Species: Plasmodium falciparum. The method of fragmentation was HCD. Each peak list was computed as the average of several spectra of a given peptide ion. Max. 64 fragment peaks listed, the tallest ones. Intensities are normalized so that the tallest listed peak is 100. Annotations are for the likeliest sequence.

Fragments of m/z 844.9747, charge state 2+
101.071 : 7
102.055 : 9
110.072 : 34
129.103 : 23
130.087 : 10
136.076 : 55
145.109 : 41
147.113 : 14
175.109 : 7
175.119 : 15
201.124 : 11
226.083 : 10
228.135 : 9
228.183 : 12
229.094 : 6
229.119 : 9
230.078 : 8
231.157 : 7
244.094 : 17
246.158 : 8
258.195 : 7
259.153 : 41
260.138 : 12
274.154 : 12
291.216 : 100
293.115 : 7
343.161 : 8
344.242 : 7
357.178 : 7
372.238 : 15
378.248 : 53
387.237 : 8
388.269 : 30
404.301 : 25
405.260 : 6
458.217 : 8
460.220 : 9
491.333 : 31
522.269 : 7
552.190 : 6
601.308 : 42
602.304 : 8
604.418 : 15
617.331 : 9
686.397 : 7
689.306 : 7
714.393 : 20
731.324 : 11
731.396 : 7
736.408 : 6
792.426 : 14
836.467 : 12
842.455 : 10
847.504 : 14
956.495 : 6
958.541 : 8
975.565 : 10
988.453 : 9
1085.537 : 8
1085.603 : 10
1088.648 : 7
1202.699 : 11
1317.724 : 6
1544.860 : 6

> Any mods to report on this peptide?
Yes, it is modified: an iTRAQ 4-plex tag on the N-terminus and an iTRAQ 4-plex tag on K12.

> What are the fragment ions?
* 101.07 = immonium Q
* 102.06 = immonium E
* 145.11 = cleaved tag
* 201.12 = internal LS
* 226.08 = internal NE-H2O
* 228.14 = internal NL
* 229.12 = internal ID
* 230.08 = internal DN
* 231.16 = a1
* 244.09 = internal NE
* 259.15 = b1
* 291.22 = y1
* 343.16 = internal IDN
* 344.24 = a2
* 357.18 = internal NEL
* 372.24 = b2
* 378.25 = y2
* 491.33 = y3
* 601.31 = b4
* 602.30 = b4+i
* 604.42 = y4
* 686.40 = a5
* 714.39 = b5
* 836.47 = precursor-NH3(2+)
* 842.46 = b6
* 847.50 = y6
* 956.50 = b7
* 958.54 = y7-NH3
* 975.57 = y7
* 1085.54 = b8
* 1088.65 = y8
* 1202.70 = y9
* 1317.72 = y10

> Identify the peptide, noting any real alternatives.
{"(+144.10)-NIDNLQNELLSK(+144.10)": "99%"}

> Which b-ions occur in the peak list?
b1, b2, b4, b5, b6, b7 and b8.